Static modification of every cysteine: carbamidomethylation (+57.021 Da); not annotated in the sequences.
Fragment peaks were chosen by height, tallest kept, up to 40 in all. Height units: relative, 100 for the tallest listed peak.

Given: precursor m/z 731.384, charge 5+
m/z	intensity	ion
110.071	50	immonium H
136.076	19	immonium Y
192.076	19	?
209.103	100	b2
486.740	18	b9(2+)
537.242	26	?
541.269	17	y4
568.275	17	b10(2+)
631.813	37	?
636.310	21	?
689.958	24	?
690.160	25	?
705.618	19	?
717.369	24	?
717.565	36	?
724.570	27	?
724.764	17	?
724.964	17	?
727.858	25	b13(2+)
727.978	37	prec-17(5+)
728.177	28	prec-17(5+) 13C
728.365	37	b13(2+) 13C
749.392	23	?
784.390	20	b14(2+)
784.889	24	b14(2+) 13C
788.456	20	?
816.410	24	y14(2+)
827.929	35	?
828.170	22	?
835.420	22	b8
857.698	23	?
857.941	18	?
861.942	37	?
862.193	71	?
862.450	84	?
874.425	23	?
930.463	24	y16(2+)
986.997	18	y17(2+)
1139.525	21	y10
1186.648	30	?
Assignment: AHHYAALAHYFTAILLIDHQVKPGTDLDHQEK
Estimated confidence: 90%
PTMs: none | Formula: C167H250N46O47 | Cleavages seen: 11 of 31 | Measured neutral mass: 3651.884 Da

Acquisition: The analysed material came from Homo sapiens. Enzyme used for proteolysis: trypsin. Precursors were fragmented using HCD.